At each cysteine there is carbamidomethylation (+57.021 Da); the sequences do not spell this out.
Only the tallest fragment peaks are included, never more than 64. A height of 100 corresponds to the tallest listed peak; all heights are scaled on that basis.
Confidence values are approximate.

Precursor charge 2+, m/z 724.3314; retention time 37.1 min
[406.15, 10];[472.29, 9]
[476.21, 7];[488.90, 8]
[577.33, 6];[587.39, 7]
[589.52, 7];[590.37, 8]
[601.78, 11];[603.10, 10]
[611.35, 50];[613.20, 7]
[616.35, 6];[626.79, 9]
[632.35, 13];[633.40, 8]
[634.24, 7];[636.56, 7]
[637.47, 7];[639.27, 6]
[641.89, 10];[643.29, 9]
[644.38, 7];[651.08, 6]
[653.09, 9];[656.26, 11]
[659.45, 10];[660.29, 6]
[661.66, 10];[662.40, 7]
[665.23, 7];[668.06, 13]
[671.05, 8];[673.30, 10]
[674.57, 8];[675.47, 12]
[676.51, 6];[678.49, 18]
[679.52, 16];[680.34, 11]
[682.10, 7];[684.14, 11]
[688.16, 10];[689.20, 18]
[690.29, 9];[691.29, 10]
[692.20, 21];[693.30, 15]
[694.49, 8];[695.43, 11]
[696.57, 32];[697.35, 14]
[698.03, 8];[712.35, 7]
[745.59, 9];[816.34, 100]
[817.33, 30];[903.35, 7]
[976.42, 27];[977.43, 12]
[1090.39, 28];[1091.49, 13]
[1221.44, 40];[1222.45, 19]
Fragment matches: 472.29 b4, 476.21 y4, 488.90 y8++, 590.37 y5, 611.35 y10++, 632.35 b5, 712.35 b6-NH3, 816.34 y7, 817.33 y7 iso1, 976.42 y8, 977.43 y8 iso1, 1090.39 y9, 1091.49 y9 iso1, 1221.44 y10, 1222.45 y10 iso1
Ranking: {"IIMNCPENDDVK": "99%"}
Mods: only the fixed ones | Monoisotopic mass: 1446.6483 Da | Observed mass: 1446.648 Da

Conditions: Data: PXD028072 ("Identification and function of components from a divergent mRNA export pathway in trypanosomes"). The material is from Trypanosoma cruzi Dm28c. Affinity-purified proteins were run into 4–12% NuPAGE gel, silver-stained, excised and digested in-gel with trypsin; peptides were analysed by nano LC-MS/MS on C18 with an Orbitrap (data-dependent CID). Sample details: strain: Dm28c; treatment: pull-down bait TcSub2. Cleavage enzyme: trypsin. Mass spectrometer: LTQ Orbitrap XL ETD. Fragment tolerance: 0.5 m/z.